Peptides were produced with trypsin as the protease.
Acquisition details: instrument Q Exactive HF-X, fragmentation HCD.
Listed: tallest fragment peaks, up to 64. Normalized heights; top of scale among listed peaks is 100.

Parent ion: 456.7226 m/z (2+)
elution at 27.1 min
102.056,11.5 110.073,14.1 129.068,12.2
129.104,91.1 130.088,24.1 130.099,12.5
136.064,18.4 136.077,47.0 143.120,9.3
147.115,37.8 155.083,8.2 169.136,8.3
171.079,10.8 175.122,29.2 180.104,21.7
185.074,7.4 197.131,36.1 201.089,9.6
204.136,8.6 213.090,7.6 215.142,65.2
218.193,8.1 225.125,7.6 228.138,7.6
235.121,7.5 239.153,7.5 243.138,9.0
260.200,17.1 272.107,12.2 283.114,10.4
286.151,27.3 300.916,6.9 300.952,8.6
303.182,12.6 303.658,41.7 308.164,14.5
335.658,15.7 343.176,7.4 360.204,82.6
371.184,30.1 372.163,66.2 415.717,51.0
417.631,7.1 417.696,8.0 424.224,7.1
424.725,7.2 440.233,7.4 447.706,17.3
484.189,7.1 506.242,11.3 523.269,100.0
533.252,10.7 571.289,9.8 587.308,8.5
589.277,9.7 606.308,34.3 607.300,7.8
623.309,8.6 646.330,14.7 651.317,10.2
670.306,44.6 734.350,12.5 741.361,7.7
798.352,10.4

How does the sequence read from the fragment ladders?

Precursor m/z 456.7226, charge 2+, neutral mass 911.431 Da.

y ladder from the C-terminus, baseline water + proton = 19.018:
y1 175.122: +156.104 = R
y2 303.182: +128.060 = Q
y3 360.204: +57.022 = G
y4 523.269: +163.065 = Y
y5 670.306: +147.037 = M(+15.99)
The last y ion falls 242.13 short of MH+, which corresponds to a gap, perhaps E + L/I, or K + N

Putting the steps together: [242.13 Da]M[+15.9949]YGQR. This is not a full sequence.

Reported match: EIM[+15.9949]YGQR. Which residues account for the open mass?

The gap of 242.13 is EI, calculated 242.127.
The whole peptide comes to 911.417 Da, against 911.431 measured.

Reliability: 0.98
Ions assigned:
a(1)	102.056
immonium Y	136.077
y(1)	175.122
a(2)	215.142
b(2)-H2O	225.125
b(2)	243.138
y(2)	303.182
y(5)-CH4SO 2+	303.658
y(5) 2+	335.658
y(3)-NH3	343.176
y(3)	360.204
b(3)-H2O	372.163
precursor-CH4SO 2+	424.725
y(4)-NH3	506.242
y(4)	523.269
y(5)-CH4SO	606.308
y(5)	670.306